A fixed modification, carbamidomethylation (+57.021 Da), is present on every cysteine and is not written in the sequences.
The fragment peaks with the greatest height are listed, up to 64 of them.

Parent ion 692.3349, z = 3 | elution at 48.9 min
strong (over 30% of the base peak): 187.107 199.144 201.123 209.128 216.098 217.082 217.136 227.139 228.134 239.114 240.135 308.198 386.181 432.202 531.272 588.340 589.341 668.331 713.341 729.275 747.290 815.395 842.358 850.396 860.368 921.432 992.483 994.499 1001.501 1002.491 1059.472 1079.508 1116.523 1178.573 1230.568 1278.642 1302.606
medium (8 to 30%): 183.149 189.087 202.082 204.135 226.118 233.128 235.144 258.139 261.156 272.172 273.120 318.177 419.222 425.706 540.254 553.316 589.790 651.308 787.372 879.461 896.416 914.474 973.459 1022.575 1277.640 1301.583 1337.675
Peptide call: ASVMLSGQANDSVFHVCPR
Match confidence: 99%
PTMs: only the fixed ones; Calculated monoisotopic mass: 2073.9724 Da; Precursor error: +5.0 ppm; Share of listed intensity explained: 26%; Backbone bonds with an ion: 12 of 18; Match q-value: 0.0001; From protein: Isoform 2 of MAP7 domain-containing protein 2 (MAP7D2, Q96T17-2); Protein positions: 228-246; Precursor neutral mass: 2073.983 Da; Order not shown by the fragments: S2-L5, S6-Q8, P18-R19
Matched peaks: 240.135 -> b3-H2O | 272.172 -> y2 | 273.120 -> internal-SGQ | 432.202 -> y3 | 531.272 -> y4 | 651.308 -> y11^2 | 668.331 -> y5 | 787.372 -> y14^2 | 815.395 -> y6 | 914.474 -> y7 | 1001.501 -> y8 | 1002.491 -> y18^2 | 1116.523 -> y9 | 1230.568 -> y10

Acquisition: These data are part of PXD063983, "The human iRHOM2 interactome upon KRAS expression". The sample originates from Homo sapiens. Digested with trypsin. Precursors were fragmented using HCD; instrument: Q Exactive.